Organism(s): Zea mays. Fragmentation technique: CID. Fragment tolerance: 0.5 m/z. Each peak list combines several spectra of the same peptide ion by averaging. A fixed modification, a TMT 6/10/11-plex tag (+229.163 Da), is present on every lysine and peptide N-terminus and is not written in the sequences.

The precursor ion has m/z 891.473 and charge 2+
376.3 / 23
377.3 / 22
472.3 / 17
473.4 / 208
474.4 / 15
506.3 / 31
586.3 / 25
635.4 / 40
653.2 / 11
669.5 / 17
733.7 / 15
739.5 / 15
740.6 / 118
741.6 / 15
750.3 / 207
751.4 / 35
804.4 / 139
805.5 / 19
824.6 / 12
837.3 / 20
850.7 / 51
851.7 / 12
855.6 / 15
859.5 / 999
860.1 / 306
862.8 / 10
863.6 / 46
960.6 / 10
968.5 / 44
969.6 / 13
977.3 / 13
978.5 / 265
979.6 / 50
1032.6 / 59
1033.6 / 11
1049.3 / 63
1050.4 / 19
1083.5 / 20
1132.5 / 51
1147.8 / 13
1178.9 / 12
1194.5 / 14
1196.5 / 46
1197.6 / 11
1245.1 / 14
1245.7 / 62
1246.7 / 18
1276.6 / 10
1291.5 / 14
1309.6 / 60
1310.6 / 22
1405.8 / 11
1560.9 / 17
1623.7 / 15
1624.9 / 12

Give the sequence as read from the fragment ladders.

For precursor m/z 891.473 and charge 2+: neutral mass 1780.931 Da.

y ions: C-terminus first, starting mass water plus a proton (19.018):
y1 376.3: +357.3 = K(+229.16)
y2 473.4: +97.1 = P
y3 586.3: +112.9 = L/I
y5 804.4: +218.1 = possibly A + F, or A + M(+15.99), or C + D, or M + S
y7 1032.6: +228.2 = possibly D + L/I, or E + V, or M + P, or N + N
Remaining mass between the last y ion and MH+: 749.3 = possibly K(+229.16) + Y, after taking off the terminal +229.16

b ladder from the N-terminus, baseline proton = 1.007:
b2 506.3: +505.3 = possibly E + F, or E + M(+15.99), or L/I + Y, after taking off the terminal +229.16
b3 635.4: +129.1 = E
b4 750.3: +114.9 = D
b5 863.6: +113.3 = L/I
b6 978.5: +114.9 = D
b7 1049.3: +70.8 = A
b8 1196.5: +147.2 = a mass that would fit F, or M(+15.99)
b9 1309.6: +113.1 = L/I
The whole peptide (MH+ - H2O) lies 454.3 above the last b ion, matching possibly K(+229.16) + P

That gives (505.3 Da)EDLDA(147.2 Da)LPK; these steps do not settle the rest. L = Leu or Ile.

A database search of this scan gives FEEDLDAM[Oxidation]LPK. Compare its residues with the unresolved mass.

[TMT6plex]-FE weighs 505.274, for the gap of 505.3.
M[Oxidation] weighs 147.035, for the gap of 147.2.
Total: 1780.932 Da calculated, 1780.931 Da from the precursor.

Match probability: 0.99
Annotated peaks:
978.5,b6
473.4,y2
750.3,b4
804.4,y5
1049.3,b7
1309.6,b9
1032.6,y7
979.6,b6+i
1196.5,b8
863.6,b5
635.4,b3
751.4,b4+i
506.3,b2
586.3,y3
376.3,y1
1310.6,b9+i
1050.4,b7+i
805.5,y5+i
474.4,y2+i
1033.6,y7+i
1197.6,b8+i